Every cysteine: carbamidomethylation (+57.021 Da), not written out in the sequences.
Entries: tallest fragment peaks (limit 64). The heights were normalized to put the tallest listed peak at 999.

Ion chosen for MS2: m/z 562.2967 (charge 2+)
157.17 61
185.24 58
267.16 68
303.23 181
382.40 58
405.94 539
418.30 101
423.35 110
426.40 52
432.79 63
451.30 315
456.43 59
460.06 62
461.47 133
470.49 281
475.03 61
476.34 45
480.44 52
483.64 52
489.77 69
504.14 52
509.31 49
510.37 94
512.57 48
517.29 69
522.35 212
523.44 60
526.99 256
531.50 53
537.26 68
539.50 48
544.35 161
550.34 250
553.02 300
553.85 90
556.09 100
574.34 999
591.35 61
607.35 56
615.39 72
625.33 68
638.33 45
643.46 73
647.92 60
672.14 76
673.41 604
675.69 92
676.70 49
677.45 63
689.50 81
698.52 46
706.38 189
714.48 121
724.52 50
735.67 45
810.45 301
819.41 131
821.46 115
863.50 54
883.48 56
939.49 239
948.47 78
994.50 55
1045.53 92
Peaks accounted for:
y3 +AGR	303.23
y4 +D	418.30
y5 +V	517.29
y6 +G	574.34
y7 +V	673.41
y8 +H	810.45
y8^2	405.94
y9 +E	939.49
y9^2	470.49
y10^2 +L	526.99
b2 +AL	185.24
b4 +EH	451.30
b5 +V	550.34
b6 +G	607.35
b7 +V	706.38
b8 +D	821.46
y9-18^2	461.47
a4	423.35
a5	522.35
precursor-18^2	553.02
Likeliest peptide: ALEHVGVDAGR (confidence 99%)
Modifications: none | Molecular formula: C47H78N16O16 | Monoisotopic mass: 1122.5782 Da | Share of listed intensity explained: 64% | Bond coverage: 8 of 10 | Residues the ladder does not order: A9-R11

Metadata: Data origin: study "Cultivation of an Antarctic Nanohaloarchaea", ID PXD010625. Conditions of this sample: run type: fraction series; organism: Candidatus Nanohaloarchaeum antarcticus with Halorubrum lacusprofundi (enrichment co-culture); material: cells (whole cell protein extract); extract: SDS-PAGE gel slice, in-gel trypsin digest; fraction: gel slice below 52 kDa. The proteins had been digested by trypsin. Acquisition was done on Orbitrap Fusion Lumos. Fragment masses are of low resolution, good to about 0.5 m/z.